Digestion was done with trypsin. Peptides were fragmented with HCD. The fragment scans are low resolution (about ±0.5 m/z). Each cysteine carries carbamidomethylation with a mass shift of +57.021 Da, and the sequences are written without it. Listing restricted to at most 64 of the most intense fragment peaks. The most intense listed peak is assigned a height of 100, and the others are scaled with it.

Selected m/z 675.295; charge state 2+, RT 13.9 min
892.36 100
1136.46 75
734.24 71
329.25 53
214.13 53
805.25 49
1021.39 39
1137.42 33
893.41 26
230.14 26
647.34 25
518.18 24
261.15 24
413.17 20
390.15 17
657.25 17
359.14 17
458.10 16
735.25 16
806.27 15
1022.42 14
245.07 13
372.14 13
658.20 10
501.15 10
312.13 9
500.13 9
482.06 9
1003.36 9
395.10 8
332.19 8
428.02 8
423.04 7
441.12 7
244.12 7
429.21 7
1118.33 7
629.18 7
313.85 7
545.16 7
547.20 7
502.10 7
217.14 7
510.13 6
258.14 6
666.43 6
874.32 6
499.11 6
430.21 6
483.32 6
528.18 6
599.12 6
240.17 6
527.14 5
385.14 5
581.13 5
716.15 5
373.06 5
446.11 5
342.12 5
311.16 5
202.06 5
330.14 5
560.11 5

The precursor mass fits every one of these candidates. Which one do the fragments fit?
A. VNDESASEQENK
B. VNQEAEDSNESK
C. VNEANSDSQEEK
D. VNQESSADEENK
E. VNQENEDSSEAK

Answer: A (VNDESASEQENK). The number of matched b and y ions is 13 for A, 3 for B, 4 for C, 6 for D and 4 for E.

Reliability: confident
Fragment assignments: 214.13 (b2) | 244.12 (y2-NH3) | 261.15 (y2) | 311.16 (b3-H2O) | 312.13 (b3-NH3) | 329.25 (b3) | 372.14 (y3-H2O) | 390.15 (y3) | 441.12 (b4-NH3) | 458.10 (b4) | 500.13 (y4-H2O) | 501.15 (y4-NH3) | 518.18 (y4) | 527.14 (b5-H2O) | 528.18 (b5-NH3) | 545.16 (b5) | 599.12 (b6-NH3) | 629.18 (y5-H2O) | 647.34 (y5) | 666.43 (p-H2O++) | 734.24 (y6) | 735.25 (y6 iso1) | 805.25 (y7) | 806.27 (y7 iso1) | 874.32 (y8-H2O) | 892.36 (y8) | 893.41 (y8 iso1) | 1003.36 (y9-H2O) | 1021.39 (y9) | 1022.42 (y9 iso1) | 1118.33 (y10-H2O) | 1136.46 (y10) | 1137.42 (y10 iso1)